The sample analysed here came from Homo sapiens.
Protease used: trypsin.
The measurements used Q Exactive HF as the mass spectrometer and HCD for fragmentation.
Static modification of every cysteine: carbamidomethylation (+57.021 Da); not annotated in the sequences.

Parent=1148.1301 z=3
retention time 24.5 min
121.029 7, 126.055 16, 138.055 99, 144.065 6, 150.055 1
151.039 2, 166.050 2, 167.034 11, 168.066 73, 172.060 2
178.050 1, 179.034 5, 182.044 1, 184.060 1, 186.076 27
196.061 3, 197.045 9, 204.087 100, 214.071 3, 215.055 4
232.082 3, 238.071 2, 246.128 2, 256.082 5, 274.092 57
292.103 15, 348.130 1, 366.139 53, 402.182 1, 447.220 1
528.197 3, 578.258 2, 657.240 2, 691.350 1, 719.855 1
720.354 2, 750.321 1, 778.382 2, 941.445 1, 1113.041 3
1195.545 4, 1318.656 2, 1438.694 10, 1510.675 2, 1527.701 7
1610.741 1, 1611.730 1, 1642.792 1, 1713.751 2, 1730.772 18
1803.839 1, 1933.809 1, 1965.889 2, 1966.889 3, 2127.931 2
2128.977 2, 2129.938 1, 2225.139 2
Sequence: CIQAN(+1913.68)YSLMENGK isolated at M+1 - 90%
Chemical formula: C136H221N23O75S2 | Share of listed intensity explained: 79% | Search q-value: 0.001 | Protein match: Apolipoprotein D (APOD, P05090) | Residues: 61-73 | Protein's organism: Homo sapiens | Order taken from the database: C1-Q3, A4-N5, E10-K13
Ion assignments:
121.029 7 <none>, 126.055 16 <none>, 138.055 99 <oxonium HexNAc fragment>, 144.065 6 <oxonium HexNAc fragment>, 150.055 1 <none>
151.039 2 <none>, 166.050 2 <none>, 167.034 11 <none>, 168.066 73 <oxonium HexNAc-2H2O>, 172.060 2 <none>
178.050 1 <none>, 179.034 5 <none>, 182.044 1 <none>, 184.060 1 <none>, 186.076 27 <oxonium HexNAc-H2O>
196.061 3 <none>, 197.045 9 <none>, 204.087 100 <oxonium HexNAc>, 214.071 3 <none>, 215.055 4 <none>
232.082 3 <none>, 238.071 2 <none>, 246.128 2 <a2+>, 256.082 5 <none>, 274.092 57 <oxonium NeuAc-H2O>
292.103 15 <oxonium NeuAc>, 348.130 1 <none>, 366.139 53 <oxonium HexHexNAc>, 402.182 1 <b3+>, 447.220 1 <y4+>
528.197 3 <oxonium Hex2HexNAc>, 578.258 2 <y5+>, 657.240 2 <oxonium HexHexNAcNeuAc>, 691.350 1 <y6+>, 719.855 1 <none>
720.354 2 <none>, 750.321 1 <b6+>, 778.382 2 <y7+>, 941.445 1 <y8+>, 1113.041 3 <none>
1195.545 4 <none>, 1318.656 2 <none>, 1438.694 10 <none>, 1510.675 2 <none>, 1527.701 7 <Y0+>
1610.741 1 <none>, 1611.730 1 <none>, 1642.792 1 <none>, 1713.751 2 <none>, 1730.772 18 <Y1+>
1803.839 1 <none>, 1933.809 1 <none>, 1965.889 2 <none>, 1966.889 3 <none>, 2127.931 2 <none>
2128.977 2 <none>, 2129.938 1 <none>, 2225.139 2 <none>